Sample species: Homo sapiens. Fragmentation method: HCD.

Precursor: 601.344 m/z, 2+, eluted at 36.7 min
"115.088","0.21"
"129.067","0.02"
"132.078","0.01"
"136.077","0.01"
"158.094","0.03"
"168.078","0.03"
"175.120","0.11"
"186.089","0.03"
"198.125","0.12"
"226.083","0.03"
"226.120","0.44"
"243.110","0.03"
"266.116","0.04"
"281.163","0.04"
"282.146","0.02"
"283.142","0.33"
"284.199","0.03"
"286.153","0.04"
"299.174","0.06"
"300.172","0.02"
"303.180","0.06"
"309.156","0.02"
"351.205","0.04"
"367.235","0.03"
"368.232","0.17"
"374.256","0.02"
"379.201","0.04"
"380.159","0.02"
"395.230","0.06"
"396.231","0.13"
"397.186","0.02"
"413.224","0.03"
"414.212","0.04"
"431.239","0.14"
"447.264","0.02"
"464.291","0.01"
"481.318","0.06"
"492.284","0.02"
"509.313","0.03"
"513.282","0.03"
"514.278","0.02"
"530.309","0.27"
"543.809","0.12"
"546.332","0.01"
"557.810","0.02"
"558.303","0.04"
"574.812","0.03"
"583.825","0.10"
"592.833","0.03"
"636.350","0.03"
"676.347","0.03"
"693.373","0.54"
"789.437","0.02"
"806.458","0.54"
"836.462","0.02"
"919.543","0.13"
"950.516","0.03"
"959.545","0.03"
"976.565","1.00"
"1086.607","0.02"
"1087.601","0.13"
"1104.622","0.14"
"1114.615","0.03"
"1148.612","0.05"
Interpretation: PQGLLYVQQR, probability 0.99
Modifications: none
Monoisotopic mass: 1200.6615 Da
Protein: Protein N-terminal asparagine amidohydrolase (NTAN1, Q96AB6)
Protein's organism: Homo sapiens
Precursor neutral mass: 1200.673 Da
Order not fixed by the main ion series: none
What each peak is: y1+ +R at 175.120, y2+ +Q at 303.180, y3+ +Q at 431.239, y4+ +V at 530.309, y5+ +Y at 693.373, y6+ +L at 806.458, y7+ +L at 919.543, y8+ +G at 976.565, y9+ +Q at 1104.622, b2+ +PQ at 226.120, b3+ +G at 283.142, b4+ +L at 396.231, b5+ +L at 509.313, y1-NH3+ at 158.094, y2-NH3+ at 286.153, y3-NH3+ at 414.212, y4-NH3+ at 513.282, y5-NH3+ at 676.347, y6-NH3+ at 789.437, y8-NH3+ at 959.545, y9-NH3+ at 1087.601, b3-NH3+ at 266.116, b4-NH3+ at 379.201, b5-NH3+ at 492.284, a2+ at 198.125, a4+ at 368.232, a5+ at 481.318, p-NH3++ at 592.833, internal-QG at 186.089, internal-GLL at 284.199, internal-QGL at 299.174, internal-GLLY at 447.264, imm(Y) at 136.077